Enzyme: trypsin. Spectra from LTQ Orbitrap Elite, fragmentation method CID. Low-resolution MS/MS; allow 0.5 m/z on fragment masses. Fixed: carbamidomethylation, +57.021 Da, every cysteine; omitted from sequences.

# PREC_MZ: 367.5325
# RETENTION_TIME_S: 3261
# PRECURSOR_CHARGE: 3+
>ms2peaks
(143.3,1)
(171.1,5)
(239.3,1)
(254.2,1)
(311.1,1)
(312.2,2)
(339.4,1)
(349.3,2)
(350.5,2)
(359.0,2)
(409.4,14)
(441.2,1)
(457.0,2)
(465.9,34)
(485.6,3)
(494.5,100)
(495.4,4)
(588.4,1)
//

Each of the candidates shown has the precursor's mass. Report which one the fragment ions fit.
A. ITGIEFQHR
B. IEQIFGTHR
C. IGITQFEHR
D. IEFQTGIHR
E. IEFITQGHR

Pick C, IGITQFEHR. Matched b and y ion counts: 3 for A, 2 for B, 8 for C, 2 for D and 2 for E.

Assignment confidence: 99%
Annotation: y8++ at 494.5; y7++ at 465.9; y6++ at 409.4; b2 at 171.1; y5++ at 359.0